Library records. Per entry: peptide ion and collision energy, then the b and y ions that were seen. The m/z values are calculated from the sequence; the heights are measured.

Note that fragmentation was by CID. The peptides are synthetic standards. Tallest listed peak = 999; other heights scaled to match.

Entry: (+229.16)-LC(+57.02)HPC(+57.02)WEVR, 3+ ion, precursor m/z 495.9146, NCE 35
175.1190 (50) "y1"
274.1874 (210) "y2"
320.6756 (50) "b3²⁺"
343.2543 (30) "b1"
369.2019 (20) "b4²⁺"
375.1736 (160) "y5²⁺"
403.2299 (30) "y3"
423.7000 (999) "y6²⁺"
449.2173 (70) "b5²⁺"
503.2849 (80) "b2"
542.2569 (150) "b6²⁺"
572.2448 (30) "y8²⁺"
589.3093 (180) "y4"
606.7782 (380) "b7²⁺"
640.3438 (519) "b3"
656.3124 (60) "b8²⁺"
749.3399 (120) "y5"
846.3927 (80) "y6"

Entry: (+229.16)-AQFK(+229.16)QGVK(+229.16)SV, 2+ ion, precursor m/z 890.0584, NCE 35
301.2073 (100) "b1"
429.2659 (110) "b2"
531.3290 (120) "b5²⁺"
559.8398 (50) "b6²⁺"
562.3762 (210) "y3"
576.3343 (120) "b3"
602.3949 (40) "y7²⁺"
609.3740 (30) "b7²⁺"
661.4446 (60) "y4"
675.9291 (100) "y8²⁺"
718.4661 (280) "y5"
739.9584 (270) "y9²⁺"
788.0029 (999) "b8²⁺"
831.5189 (569) "b9²⁺"
846.5247 (260) "y6"
933.5922 (210) "b4"
1061.6508 (230) "b5"
1118.6722 (80) "b6"
1203.7825 (170) "y7"
1217.7407 (210) "b7"
1350.8510 (120) "y8"
1478.9095 (100) "y9"

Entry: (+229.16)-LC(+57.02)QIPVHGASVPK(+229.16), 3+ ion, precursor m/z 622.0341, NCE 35
343.2543 (20) "b1"
376.2757 (50) "y1"
462.7769 (210) "y7²⁺"
473.3285 (999) "y2"
539.3074 (360) "b7²⁺"
560.8375 (110) "y9²⁺"
567.8182 (220) "b8²⁺"
572.3969 (100) "y3"
603.3367 (470) "b9²⁺"
617.3795 (20) "y10²⁺"
631.3435 (50) "b3"
646.8528 (240) "b10²⁺"
659.4290 (140) "y4"
681.4088 (10) "y11²⁺"
696.3870 (280) "b11²⁺"
730.4661 (90) "y5"
744.4276 (140) "b4"
761.4241 (30) "y12²⁺"
787.4875 (240) "y6"
924.5464 (30) "y7"
940.5488 (170) "b6"

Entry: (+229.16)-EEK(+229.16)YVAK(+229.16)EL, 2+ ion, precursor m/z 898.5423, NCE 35
359.2128 (40) "b1"
488.2554 (70) "b2"
504.7920 (30) "b4²⁺"
554.3262 (20) "b5²⁺"
589.8447 (20) "b6²⁺"
618.4024 (130) "y3"
654.9182 (300) "y7²⁺"
689.4395 (200) "y4"
719.4395 (340) "y8²⁺"
768.4736 (629) "b7²⁺"
788.5079 (90) "y5"
832.9949 (999) "b8²⁺"
845.5133 (110) "b3"
951.5712 (140) "y6"
1008.5766 (110) "b4"
1107.6450 (170) "b5"
1178.6821 (140) "b6"
1308.8291 (90) "y7"
1437.8717 (50) "y8"

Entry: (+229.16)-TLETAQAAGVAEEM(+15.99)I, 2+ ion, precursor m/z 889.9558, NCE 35
279.1373 (30) "y2"
331.2179 (20) "b1"
408.1799 (100) "y3"
444.3019 (40) "b2"
537.2225 (120) "y4"
573.3445 (110) "b3"
608.2596 (420) "y5"
674.3922 (120) "b4"
707.3280 (70) "y6"
745.4293 (150) "b5"
764.3495 (350) "y7"
835.3866 (240) "y8"
873.4879 (250) "b6"
906.4237 (100) "y9"
944.5250 (270) "b7"
1015.5621 (500) "b8"
1034.4823 (80) "y10"
1072.5836 (110) "b9"
1105.5194 (30) "y11"
1171.6520 (999) "b10"
1206.5671 (60) "y12"
1242.6891 (300) "b11"
1335.6096 (20) "y13"
1371.7317 (150) "b12"
1500.7743 (110) "b13"

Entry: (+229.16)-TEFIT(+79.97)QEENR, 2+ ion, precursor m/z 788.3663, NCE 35
289.1619 (210) "y2"
331.2179 (90) "b1"
418.2045 (310) "y3"
428.6635 (20) "y6²⁺"
460.2605 (300) "b2"
485.2055 (20) "y7²⁺"
547.2471 (290) "y4"
607.3289 (310) "b3"
623.2610 (90) "y9²⁺"
675.3057 (999) "y5"
720.4130 (470) "b4"
856.3196 (240) "y6"
901.4269 (60) "b5"
969.4037 (50) "y7"
1029.4856 (130) "b6"
1116.4722 (160) "y8"
1158.5282 (220) "b7"
1245.5148 (40) "y9"
1287.5707 (210) "b8"
1401.6136 (100) "b9"

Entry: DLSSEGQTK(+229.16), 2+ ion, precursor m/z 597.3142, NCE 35
229.1183 (90) "b2"
316.1503 (50) "b3"
331.7054 (50) "y4²⁺"
376.2757 (999) "y1"
396.2267 (60) "y5²⁺"
403.1823 (50) "b4"
439.7427 (260) "y6²⁺"
477.3234 (929) "y2"
483.2587 (719) "y7²⁺"
532.2249 (430) "b5"
539.8007 (190) "y8²⁺"
605.3820 (240) "y3"
662.4034 (819) "y4"
717.3050 (410) "b7"
791.4460 (180) "y5"
818.3527 (290) "b8"
878.4781 (260) "y6"
965.5101 (150) "y7"

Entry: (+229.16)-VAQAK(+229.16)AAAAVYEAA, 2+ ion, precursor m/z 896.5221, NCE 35
329.2386 (20) "b1"
400.2757 (10) "b2"
453.1980 (10) "y4"
528.3343 (20) "b3"
549.8554 (100) "b7²⁺"
552.2664 (30) "y5"
585.3740 (160) "b8²⁺"
597.3400 (20) "y10²⁺"
599.3714 (40) "b4"
620.8925 (390) "b9²⁺"
623.3035 (30) "y6"
632.8586 (30) "y11²⁺"
670.4268 (529) "b10²⁺"
694.3406 (30) "y7"
696.8879 (30) "y12²⁺"
751.9584 (360) "b11²⁺"
765.3777 (30) "y8"
816.4797 (859) "b12²⁺"
836.4149 (10) "y9"
851.9982 (999) "b13²⁺"
956.6293 (30) "b5"
1027.6664 (30) "b6"
1098.7035 (30) "b7"
1169.7407 (20) "b8"
1193.6727 (20) "y10"
1240.7778 (20) "b9"
1264.7098 (10) "y11"
1339.8462 (30) "b10"
1463.8055 (20) "y13"

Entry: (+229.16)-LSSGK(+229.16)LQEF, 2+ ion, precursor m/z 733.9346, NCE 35
343.2543 (130) "b1"
423.1874 (10) "y3"
430.2863 (50) "b2"
466.3025 (110) "b5²⁺"
475.7791 (10) "y6²⁺"
517.3184 (40) "b3"
519.2951 (20) "y7²⁺"
522.8445 (190) "b6²⁺"
536.2715 (10) "y4"
574.3398 (30) "b4"
586.8738 (509) "b7²⁺"
651.3951 (999) "b8²⁺"
893.5294 (30) "y5"
931.5977 (40) "b5"
950.5508 (90) "y6"
1037.5829 (100) "y7"
1044.6818 (40) "b6"
1124.6149 (290) "y8"
1172.7404 (20) "b7"

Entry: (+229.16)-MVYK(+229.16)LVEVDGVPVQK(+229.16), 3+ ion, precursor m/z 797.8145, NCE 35
350.7314 (60) "y4²⁺"
361.2107 (20) "b1"
376.2757 (80) "y1"
460.2791 (20) "b2"
486.2898 (10) "y7²⁺"
490.8038 (100) "b4²⁺"
504.3343 (100) "y2"
547.3458 (170) "b5²⁺"
596.8801 (220) "b6²⁺"
603.4027 (30) "y3"
623.3424 (20) "b3"
661.4014 (340) "b7²⁺"
700.4555 (999) "y4"
710.9355 (180) "b8²⁺"
768.4490 (579) "b9²⁺"
846.4940 (829) "b11²⁺"
856.5453 (240) "y6"
885.0505 (20) "y12²⁺"
895.0203 (10) "b12²⁺"
944.5546 (30) "b13²⁺"
966.5822 (40) "y13²⁺"
971.5723 (90) "y7"
980.6003 (10) "b4"
1008.5839 (30) "b14²⁺"
1016.1163 (60) "y14²⁺"
1070.6407 (70) "y8"
1093.6844 (20) "b5"
1192.7528 (20) "b6"
1199.6833 (70) "y9"
1298.7517 (20) "y10"
1321.7954 (10) "b7"
1420.8638 (10) "b8"
1535.8907 (10) "b9"
1691.9806 (50) "b11"

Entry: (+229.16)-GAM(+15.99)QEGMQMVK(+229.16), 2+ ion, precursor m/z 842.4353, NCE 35
287.1917 (36) "b1"
358.2288 (166) "b2"
376.2757 (999) "y1"
433.2455 (12) "y5²⁺"
475.3441 (285) "y2"
505.2642 (95) "b3"
526.2775 (12) "y7²⁺"
590.3068 (12) "y8²⁺"
606.3846 (380) "y3"
633.3228 (131) "b4"
663.8245 (24) "y9²⁺"
699.3431 (95) "y10²⁺"
734.4432 (250) "y4"
762.3654 (428) "b5"
819.3868 (143) "b6"
865.4837 (83) "y5"
922.5052 (761) "y6"
950.4273 (190) "b7"
1051.5477 (190) "y7"
1078.4858 (166) "b8"
1179.6063 (155) "y8"
1209.5264 (226) "b9"
1308.5947 (547) "b10"
1326.6417 (107) "y9"
1397.6788 (24) "y10"

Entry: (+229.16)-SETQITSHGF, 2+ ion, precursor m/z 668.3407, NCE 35
223.1077 (10) "y2"
317.2022 (20) "b1"
360.1666 (200) "y3"
395.1981 (20) "y7²⁺"
445.7220 (50) "y8²⁺"
446.2448 (80) "b2"
447.1987 (90) "y4"
510.2433 (10) "y9²⁺"
547.2925 (50) "b3"
548.2463 (629) "y5"
557.2905 (400) "b8²⁺"
585.8013 (999) "b9²⁺"
661.3304 (40) "y6"
675.3511 (200) "b4"
788.4351 (380) "b5"
789.3890 (70) "y7"
889.4828 (490) "b6"
890.4366 (160) "y8"
976.5148 (509) "b7"
1019.4792 (10) "y9"

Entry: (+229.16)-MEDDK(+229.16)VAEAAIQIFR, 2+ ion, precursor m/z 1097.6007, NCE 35
361.2107 (20) "b1"
435.2714 (10) "y3"
490.2533 (60) "b2"
563.3300 (50) "y4"
605.2802 (250) "b3"
624.3389 (30) "b7²⁺"
676.4141 (40) "y5"
688.8602 (70) "b8²⁺"
720.3072 (360) "b4"
724.3788 (120) "b9²⁺"
737.9508 (999) "y11²⁺"
747.4512 (70) "y6"
759.8973 (220) "b10²⁺"
795.4643 (559) "y12²⁺"
816.4394 (150) "b11²⁺"
818.4883 (310) "y7"
852.9777 (170) "y13²⁺"
880.4687 (270) "b12²⁺"
917.4990 (70) "y14²⁺"
937.0107 (90) "b13²⁺"
947.5309 (90) "y8"
1010.5449 (130) "b14²⁺"
1018.5680 (330) "y9"
1077.5651 (100) "b5"
1117.6365 (80) "y10"
1176.6334 (90) "b6"
1247.6707 (70) "b7"
1376.7131 (180) "b8"
1447.7502 (70) "b9"
1474.8943 (320) "y11"
1518.7875 (70) "b10"
1589.9213 (170) "y12"
1631.8715 (40) "b11"
1704.9482 (40) "y13"
1759.9301 (30) "b12"
1833.9908 (20) "y14"
1873.0142 (20) "b13"